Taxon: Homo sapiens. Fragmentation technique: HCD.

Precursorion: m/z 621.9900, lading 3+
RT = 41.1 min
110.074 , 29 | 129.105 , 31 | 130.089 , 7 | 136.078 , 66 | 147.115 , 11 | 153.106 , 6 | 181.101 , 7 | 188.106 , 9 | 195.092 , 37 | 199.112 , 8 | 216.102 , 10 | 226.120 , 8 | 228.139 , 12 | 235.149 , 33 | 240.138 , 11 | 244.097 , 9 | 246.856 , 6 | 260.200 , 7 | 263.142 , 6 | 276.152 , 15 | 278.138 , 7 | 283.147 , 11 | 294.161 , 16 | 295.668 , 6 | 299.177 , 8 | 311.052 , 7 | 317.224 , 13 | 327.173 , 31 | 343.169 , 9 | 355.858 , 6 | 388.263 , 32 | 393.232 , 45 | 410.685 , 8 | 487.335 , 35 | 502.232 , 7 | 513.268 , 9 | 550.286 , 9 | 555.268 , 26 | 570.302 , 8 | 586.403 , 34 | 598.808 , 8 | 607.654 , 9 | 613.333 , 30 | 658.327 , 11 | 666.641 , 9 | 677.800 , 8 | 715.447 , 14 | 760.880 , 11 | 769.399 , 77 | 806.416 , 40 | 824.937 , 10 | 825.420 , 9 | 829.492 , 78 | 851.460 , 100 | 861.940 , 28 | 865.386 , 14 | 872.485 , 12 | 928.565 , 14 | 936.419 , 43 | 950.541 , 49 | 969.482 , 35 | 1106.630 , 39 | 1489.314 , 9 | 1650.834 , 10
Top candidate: NTDNKEYAVNEVVAGIK
Certainty: very strong
Modified residues: none
Chemical formula: C80H130N22O29
Share of listed intensity explained: 37%
Cleavages seen: 11 of 16
Fragment ions:
129.105 y1-18
130.089 y1-17
136.078 Imm-Y
147.115 y1
188.106 a2
216.102 b2
228.139 int VAG
260.200 y2
278.138 b5-18^2
317.224 y3
343.169 int VNE
388.263 y4
487.335 y5
555.268 b5-18
586.403 y6
715.447 y7
824.937 y15^2
829.492 y8
865.386 b7
928.565 y9
936.419 b8